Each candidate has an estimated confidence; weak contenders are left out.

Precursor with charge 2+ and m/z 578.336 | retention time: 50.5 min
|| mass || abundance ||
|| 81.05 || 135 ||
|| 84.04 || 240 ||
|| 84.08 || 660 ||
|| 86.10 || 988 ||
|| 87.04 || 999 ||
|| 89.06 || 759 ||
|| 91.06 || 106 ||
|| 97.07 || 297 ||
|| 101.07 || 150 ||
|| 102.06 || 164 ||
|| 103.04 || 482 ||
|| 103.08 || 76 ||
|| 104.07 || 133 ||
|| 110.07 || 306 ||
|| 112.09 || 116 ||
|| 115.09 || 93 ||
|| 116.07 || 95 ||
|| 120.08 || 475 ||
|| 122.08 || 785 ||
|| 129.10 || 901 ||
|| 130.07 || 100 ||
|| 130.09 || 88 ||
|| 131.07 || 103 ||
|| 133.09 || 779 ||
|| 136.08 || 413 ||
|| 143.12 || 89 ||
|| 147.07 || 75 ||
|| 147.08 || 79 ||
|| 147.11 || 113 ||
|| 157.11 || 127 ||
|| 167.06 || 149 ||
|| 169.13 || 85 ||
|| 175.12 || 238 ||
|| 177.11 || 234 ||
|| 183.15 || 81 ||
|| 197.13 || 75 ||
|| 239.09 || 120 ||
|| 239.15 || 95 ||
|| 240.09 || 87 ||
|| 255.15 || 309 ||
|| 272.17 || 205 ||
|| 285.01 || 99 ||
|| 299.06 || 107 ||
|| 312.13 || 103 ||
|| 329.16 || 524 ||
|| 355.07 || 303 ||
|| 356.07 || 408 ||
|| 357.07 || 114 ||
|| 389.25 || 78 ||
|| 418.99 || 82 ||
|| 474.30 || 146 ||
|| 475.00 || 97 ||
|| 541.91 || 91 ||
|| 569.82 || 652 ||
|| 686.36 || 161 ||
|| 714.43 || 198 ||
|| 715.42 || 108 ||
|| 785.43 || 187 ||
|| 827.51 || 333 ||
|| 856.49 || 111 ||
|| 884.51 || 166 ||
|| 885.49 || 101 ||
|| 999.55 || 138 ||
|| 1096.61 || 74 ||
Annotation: [(175.12, "y_1 +R"), (272.17, "y_2 +P"), (714.43, "y_6"), (827.51, "y_7 +L"), (329.16, "b_3 +RGD"), (686.36, "b_6 +LPF"), (785.43, "b_7 +V"), (884.51, "b_8 +V"), (157.11, "y_1-H2O"), (255.15, "y_2-NH3"), (312.13, "b_3-NH3"), (569.82, "precursor-NH3++"), (86.10, "Imm-L/I"), (112.09, "Imm-R-NH3"), (120.08, "Imm-F")]
Sequence: RGDLPFVVPR, probability 95%
PTMs: none
Molecular formula: C53H86N16O13
Intensity explained: 30%
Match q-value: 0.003
From protein: Myosin-9 (MYH9, P35579)
Residues: 1923-1932
Species: Homo sapiens

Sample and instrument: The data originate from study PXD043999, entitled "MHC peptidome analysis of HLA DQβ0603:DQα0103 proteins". The sample was sourced from Homo sapiens. Sample conditions: material: EBV-transformed B cell line, HLA-DQ peptidome. The peptides were not produced by a protease digestion step. Instrument and fragmentation method: Q Exactive, HCD.